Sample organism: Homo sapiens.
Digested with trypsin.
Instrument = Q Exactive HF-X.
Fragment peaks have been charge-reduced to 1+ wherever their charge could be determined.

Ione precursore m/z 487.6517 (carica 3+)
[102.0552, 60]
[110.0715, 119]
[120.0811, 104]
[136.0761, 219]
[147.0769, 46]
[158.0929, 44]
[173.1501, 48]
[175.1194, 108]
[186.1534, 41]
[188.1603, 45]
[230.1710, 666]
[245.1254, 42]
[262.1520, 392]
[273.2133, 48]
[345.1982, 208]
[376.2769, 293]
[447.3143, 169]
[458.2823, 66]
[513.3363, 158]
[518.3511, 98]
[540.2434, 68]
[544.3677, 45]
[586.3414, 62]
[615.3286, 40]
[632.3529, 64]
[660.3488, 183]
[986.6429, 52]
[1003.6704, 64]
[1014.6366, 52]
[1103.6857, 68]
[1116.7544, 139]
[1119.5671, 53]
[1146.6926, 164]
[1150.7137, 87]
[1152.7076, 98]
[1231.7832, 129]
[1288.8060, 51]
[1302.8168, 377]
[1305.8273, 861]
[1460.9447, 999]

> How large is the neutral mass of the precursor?
1459.933 Da, i.e. (m/z − 1.00728) × 3.

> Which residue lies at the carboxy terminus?
That is lysine (K).

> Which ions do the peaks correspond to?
[(376.28, "y(1) +K(tmt)"), (447.31, "y(2) +A"), (518.35, "y(3) +A"), (1003.67, "y(5) +QK(tmt)"), (1116.75, "y(6) +I"), (345.20, "b(1) +(tmt)-D"), (458.28, "b(2) +I"), (586.34, "b(3) +Q"), (1014.64, "b(5) +K(tmt)A"), (986.64, "y(5)-NH3"), (1460.94, "p"), (230.17, "cleaved tag")]

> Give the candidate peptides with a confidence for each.
  (tmt)-DIQK(tmt)AAK(tmt) (confidence 99%)

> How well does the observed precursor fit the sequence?
The calculated m/z comes out at 487.6516, for an error of +0.1 ppm.

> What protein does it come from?
Delta-1-pyrroline-5-carboxylate synthase (ALDH18A1, P54886), residues 566 to 572.

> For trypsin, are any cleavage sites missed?
Total missed: 1 (after K4).